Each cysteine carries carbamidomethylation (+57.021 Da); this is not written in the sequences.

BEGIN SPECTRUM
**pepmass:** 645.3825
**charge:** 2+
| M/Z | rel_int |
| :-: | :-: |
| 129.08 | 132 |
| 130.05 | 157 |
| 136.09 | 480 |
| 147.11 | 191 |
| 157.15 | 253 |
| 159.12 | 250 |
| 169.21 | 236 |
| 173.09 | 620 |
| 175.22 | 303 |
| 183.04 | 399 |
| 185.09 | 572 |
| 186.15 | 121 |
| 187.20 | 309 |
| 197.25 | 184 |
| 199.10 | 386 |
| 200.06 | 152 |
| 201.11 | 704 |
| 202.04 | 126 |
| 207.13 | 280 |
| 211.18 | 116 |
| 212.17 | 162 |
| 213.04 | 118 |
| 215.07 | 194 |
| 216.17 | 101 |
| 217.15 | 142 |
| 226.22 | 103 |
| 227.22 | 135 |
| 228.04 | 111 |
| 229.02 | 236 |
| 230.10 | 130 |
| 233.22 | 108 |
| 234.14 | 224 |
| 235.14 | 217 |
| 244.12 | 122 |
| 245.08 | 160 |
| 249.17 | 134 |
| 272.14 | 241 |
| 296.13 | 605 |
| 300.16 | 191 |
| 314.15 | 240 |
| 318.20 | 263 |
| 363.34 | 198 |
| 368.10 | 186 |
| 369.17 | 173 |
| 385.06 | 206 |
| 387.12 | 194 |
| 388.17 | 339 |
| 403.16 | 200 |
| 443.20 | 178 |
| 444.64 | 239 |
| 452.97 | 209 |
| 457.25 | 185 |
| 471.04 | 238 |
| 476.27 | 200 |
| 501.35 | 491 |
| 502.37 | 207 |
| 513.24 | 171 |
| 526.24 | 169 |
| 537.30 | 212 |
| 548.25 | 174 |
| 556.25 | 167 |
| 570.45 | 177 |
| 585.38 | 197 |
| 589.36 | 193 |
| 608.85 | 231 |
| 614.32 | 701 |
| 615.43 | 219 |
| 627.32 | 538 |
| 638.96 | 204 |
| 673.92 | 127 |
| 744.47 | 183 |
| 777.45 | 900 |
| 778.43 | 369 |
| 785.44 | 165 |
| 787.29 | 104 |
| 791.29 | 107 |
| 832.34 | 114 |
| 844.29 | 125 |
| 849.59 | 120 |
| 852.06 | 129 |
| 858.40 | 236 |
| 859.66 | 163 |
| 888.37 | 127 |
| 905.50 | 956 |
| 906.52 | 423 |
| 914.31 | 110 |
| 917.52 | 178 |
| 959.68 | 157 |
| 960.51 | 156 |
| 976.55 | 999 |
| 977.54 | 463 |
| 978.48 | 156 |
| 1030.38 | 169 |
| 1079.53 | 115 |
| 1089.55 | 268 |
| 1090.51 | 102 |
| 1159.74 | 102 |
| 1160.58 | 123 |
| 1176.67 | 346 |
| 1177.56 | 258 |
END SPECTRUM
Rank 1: ISLAQYLINVR
Certainty: 99%
Modifications: none
Formula: C59H100N16O16
Mass error: +0.1 ppm
Backbone bonds with an ion: 9 of 10
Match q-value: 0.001
Source protein: Poly(rC)-binding protein 2 (PCBP2, Q15366)
Residues: 344-354
Organism: Homo sapiens
Precursor neutral mass: 1288.750 Da
Order not fixed by the main ion series: N9-V10
What each peak is: 175.22 = y1, 388.17 = y3, 501.35 = y4, 614.32 = y5, 777.45 = y6, 905.50 = y7, 976.55 = y8, 1089.55 = y9, 1176.67 = y10, 201.11 = b2, 314.15 = b3, 513.24 = b5, 183.04 = b2-H2O, 296.13 = b3-H2O, 173.09 = a2, 136.09 = Y immonium, 502.37 = y4 13C, 615.43 = y5 13C, 778.43 = y6 13C, 906.52 = y7 13C, 977.54 = y8 13C, 1090.51 = y9 13C, 1177.56 = y10 13C

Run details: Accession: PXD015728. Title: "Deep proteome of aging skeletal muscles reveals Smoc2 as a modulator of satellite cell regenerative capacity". Biological source: Homo sapiens. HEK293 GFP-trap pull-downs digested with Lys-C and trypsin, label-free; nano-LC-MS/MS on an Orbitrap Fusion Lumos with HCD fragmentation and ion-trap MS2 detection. The protein sample was treated with trypsin for digestion. Acquired on Orbitrap Fusion Lumos. Fragment tolerance: 0.5 m/z.